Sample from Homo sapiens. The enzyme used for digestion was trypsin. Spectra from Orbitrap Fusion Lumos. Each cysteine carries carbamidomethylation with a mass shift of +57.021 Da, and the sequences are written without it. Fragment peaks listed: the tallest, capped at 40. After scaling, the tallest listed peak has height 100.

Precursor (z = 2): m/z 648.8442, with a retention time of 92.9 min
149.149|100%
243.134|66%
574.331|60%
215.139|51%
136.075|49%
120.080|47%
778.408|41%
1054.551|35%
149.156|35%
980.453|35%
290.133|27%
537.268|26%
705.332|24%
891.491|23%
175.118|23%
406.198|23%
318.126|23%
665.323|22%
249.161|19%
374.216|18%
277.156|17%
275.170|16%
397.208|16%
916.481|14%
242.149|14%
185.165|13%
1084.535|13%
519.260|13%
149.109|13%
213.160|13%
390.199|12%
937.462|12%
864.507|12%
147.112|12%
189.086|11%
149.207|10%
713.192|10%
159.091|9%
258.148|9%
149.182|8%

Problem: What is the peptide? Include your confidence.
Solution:
1. LEYLLQFDQK, firm

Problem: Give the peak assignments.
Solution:
ion	m/z
y1	147.112
y2	275.170
y3	390.199
y4	537.268
y5	665.323
y6	778.408
y7	891.491
y8	1054.551
b2	243.134
b3	406.198
y2-NH3	258.148
y4-H2O	519.260
a2	215.139
int(LQ)	242.149
int(YL-CO)	249.161
int(YL)	277.156
immonium F	120.080
immonium Y	136.075

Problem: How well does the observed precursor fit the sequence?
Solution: The theoretical m/z is 648.8454, which gives an error of -1.8 ppm.

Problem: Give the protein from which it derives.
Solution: FYVE and coiled-coil domain-containing protein 1 (FYCO1, Q9BQS8), residues 49 to 58.

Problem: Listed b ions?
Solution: b2 and b3.

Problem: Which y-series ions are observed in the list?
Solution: y1, y2, y3, y4, y5, y6, y7 and y8.